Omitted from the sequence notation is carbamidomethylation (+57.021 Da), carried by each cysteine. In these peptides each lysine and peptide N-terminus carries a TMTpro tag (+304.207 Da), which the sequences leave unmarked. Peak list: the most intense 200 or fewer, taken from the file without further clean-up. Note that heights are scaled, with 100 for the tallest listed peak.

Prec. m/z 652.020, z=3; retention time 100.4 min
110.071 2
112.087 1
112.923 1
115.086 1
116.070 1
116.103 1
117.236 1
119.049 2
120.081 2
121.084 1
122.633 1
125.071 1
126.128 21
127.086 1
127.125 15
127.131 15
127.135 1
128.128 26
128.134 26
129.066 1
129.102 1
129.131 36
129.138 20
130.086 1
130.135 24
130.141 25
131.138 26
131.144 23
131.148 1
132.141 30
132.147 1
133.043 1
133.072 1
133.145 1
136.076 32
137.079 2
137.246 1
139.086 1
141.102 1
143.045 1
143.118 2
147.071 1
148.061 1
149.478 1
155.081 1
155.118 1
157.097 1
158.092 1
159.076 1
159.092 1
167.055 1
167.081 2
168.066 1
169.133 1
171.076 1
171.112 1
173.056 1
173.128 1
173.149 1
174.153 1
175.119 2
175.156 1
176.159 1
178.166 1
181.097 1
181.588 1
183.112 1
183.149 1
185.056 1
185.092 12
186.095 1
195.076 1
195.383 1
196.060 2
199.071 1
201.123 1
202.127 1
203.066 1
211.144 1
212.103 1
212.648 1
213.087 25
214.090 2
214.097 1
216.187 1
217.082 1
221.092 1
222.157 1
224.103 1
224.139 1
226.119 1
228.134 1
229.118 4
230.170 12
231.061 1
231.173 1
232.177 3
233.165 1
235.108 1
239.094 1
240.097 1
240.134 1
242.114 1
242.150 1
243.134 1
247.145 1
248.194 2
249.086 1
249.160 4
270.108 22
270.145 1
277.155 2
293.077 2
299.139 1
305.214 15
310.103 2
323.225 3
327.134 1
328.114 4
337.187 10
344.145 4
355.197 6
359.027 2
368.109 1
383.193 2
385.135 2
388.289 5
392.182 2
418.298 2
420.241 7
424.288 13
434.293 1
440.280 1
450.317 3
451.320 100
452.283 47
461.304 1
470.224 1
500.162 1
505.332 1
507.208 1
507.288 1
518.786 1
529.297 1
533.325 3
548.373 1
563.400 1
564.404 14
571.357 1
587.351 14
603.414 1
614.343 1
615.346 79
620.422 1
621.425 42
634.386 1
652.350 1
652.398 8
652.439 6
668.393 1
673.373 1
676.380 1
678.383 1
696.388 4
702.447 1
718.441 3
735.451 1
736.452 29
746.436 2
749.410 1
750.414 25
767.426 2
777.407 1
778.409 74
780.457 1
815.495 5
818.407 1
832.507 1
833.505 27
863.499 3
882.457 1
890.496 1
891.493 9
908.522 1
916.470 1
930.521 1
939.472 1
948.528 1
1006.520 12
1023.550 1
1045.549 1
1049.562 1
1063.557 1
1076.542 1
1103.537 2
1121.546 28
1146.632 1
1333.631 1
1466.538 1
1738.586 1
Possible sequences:
#1 FYYIDDPDGLK	0.99
Formula: C80[13C]14H138N14[15N]4O26; Calculated mass: 1953.0381 Da; Matched intensity: 87%; Bonds covered: 10 of 10; Source protein: Complement C3 (C3, Q2UVX4); Protein's organism: Bos taurus; Stretches of unproven order: none
Matched peaks:
y1 +K 451.32
y2 +L 564.40
y3 +G 621.43
y4 +D 736.45
y5 +P 833.51
y6 +D 948.53
y7 +D 1063.56
b1 +F 452.28
b2 +Y 615.35
b3 +Y 778.41
b4 +I 891.49
b5 +D 1006.52
b6 +D 1121.55
b8 +PD 1333.63
y1-NH3 434.29
y3-H2O 603.41
y4-H2O 718.44
y5-H2O 815.50
y6-H2O 930.52
y7-H2O 1045.55
b6-H2O 1103.54
a1 424.29
a2 587.35
a3 750.41
a4 863.50
internal GL-CO 143.12
internal GL 171.11
internal DG 173.06
internal DP-CO 185.09
internal ID-CO 201.12
internal DD-CO 203.07
internal DP 213.09
internal ID 229.12
internal DD 231.06
internal YI-CO 249.16
internal PDG 270.11
internal YI 277.16
internal YY-CO 299.14
internal YY 327.13
internal DDP 328.11
internal IDD 344.15
internal PDGL 383.19
internal DPDG 385.14
internal YID 392.18
internal YIDD 507.21
imm(F) 120.08
imm(Y) 136.08
cleaved tag 305.21
reporter 126.13
reporter 127.13
reporter 127.13
reporter 127.14
reporter 128.13
reporter 128.13
reporter 129.13
reporter 129.14
reporter 130.14
reporter 130.14
reporter 131.14
reporter 131.14
reporter 131.15
reporter 132.14
reporter 132.15
reporter 133.15
imm(F) isotope 121.08
imm(Y) isotope 137.08
internal DP-CO isotope 186.10
internal ID-CO isotope 202.13
internal DP isotope 214.09

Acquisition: The sample was sourced from Mus musculus. Experimental condition: material: chondrocytes; extract: total protein (unenriched); fraction: 06. Digestion protease: trypsin. The experiment used Orbitrap Fusion Lumos as its mass spectrometer.